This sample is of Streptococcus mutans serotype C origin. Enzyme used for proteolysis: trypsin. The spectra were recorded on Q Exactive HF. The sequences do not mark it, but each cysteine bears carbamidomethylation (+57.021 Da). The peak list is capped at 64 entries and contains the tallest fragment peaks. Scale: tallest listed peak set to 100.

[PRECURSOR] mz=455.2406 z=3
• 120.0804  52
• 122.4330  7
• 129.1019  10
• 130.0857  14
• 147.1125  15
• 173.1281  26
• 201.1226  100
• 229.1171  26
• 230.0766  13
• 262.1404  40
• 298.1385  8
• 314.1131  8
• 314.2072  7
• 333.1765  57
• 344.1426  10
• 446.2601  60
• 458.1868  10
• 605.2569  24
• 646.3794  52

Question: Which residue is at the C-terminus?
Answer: Lysine, symbol K.

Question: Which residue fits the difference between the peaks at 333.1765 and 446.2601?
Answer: The distance between the peaks is 113.0836, which fits the residue mass of leucine or isoleucine (L/I), 113.0841.

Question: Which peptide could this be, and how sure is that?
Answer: DLDNFLSIIADK
Confidence in the match: 99%

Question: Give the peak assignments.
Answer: 120.0804 (immonium F), 129.1019 (y1-H2O), 130.0857 (y1-NH3), 147.1125 (y1), 201.1226 (a2), 229.1171 (b2), 230.0766 (internal DN), 262.1404 (y2), 314.2072 (internal LSI), 333.1765 (y3), 344.1426 (b3), 446.2601 (y4), 458.1868 (b4), 605.2569 (b5), 646.3794 (y6)

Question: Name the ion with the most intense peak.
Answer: The signal at m/z 201.1226 is annotated a2: the first 2 residues (DL), charge 1+, minus CO.

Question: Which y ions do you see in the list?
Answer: y1, y2, y3, y4 and y6.

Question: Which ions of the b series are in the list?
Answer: b2, b3, b4 and b5.